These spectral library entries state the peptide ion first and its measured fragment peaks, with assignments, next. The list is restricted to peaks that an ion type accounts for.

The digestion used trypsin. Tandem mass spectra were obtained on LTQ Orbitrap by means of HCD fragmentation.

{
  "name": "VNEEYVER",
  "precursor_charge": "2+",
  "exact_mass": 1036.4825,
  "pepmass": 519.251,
  "peak_mz": [136.076, 175.119, 197.093, 214.117, 304.161, 343.165, 403.230, 566.297, 695.333, 824.381, 921.405, 938.415],
  "abundance": [937, 999, 191, 269, 187, 156, 241, 744, 460, 941, 207, 738],
  "ann": ["imm Y", "y1+", "b2-NH3+", "b2+", "y2+", "b3+", "y3+", "y4+", "y5+", "y6+", "y7-NH3+", "y7+"]
}
ID confidence: 99%

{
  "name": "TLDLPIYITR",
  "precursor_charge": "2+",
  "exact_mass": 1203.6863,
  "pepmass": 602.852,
  "peak_mz": [136.076, 175.119, 183.149, 187.144, 197.129, 201.124, 211.144, 215.139, 229.119, 259.141, 276.167, 312.155, 326.171, 330.166, 374.209, 381.730, 389.247, 415.255, 443.252, 487.291, 552.317, 665.400, 745.429, 762.452, 875.537, 973.546, 990.563],
  "abundance": [107, 101, 59, 852, 25, 67, 53, 295, 53, 19, 46, 33, 18, 574, 46, 93, 30, 23, 16, 26, 86, 59, 33, 999, 185, 19, 559],
  "ann": ["imm Y", "y1+", "internal LP-CO", "a2+", "b2-H2O+", "internal LD-CO", "internal LP", "b2+", "internal LD", "y2-NH3+", "y2+", "b3-H2O+", "internal DLP", "b3+", "internal PIY", "y6++", "y3+", "a4+", "b4+", "internal LPIY", "y4+", "y5+", "y6-NH3+", "y6+", "y7+", "y8-NH3+", "y8+"]
}
ID confidence: 99%